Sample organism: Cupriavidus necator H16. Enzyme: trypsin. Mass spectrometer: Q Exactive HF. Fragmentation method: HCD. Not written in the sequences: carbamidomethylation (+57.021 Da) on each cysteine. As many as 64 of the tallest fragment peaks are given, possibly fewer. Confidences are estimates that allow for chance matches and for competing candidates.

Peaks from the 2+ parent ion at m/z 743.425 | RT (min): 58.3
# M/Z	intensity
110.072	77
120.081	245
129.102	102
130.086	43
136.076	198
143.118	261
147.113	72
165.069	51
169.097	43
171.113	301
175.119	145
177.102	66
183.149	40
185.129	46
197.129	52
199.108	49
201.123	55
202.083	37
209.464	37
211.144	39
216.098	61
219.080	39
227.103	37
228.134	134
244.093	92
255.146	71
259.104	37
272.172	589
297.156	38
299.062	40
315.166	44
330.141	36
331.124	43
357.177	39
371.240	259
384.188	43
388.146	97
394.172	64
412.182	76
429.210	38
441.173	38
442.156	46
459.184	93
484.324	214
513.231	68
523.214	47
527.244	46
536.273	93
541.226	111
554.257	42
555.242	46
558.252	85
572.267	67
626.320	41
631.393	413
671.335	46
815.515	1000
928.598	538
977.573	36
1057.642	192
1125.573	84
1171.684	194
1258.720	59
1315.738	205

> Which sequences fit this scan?
VAGSNEIALFLVPR (high)

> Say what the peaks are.
mz,ion
120.08,imm. F
143.12,a2
171.11,b2
175.12,y1
185.13,internal IA
197.13,internal VP
202.08,internal SN
216.10,internal AGS
228.13,b3
244.09,internal NE
255.15,y2-17
259.10,internal GSN
272.17,y2
297.16,b4-18
315.17,b4
330.14,internal AGSN
331.12,internal SNE
357.18,internal NEI
371.24,y3
388.15,internal GSNE
412.18,b5-17
429.21,b5
484.32,y4
541.23,b6-17
558.25,b6
631.39,y5
671.34,b7
815.52,y7
928.60,y8
1057.64,y9
1171.68,y10
1258.72,y11
1315.74,y12

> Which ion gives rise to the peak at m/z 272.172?
m/z: 272.172 | Ion: y2 | Description: the last 2 residues (PR), charge 1+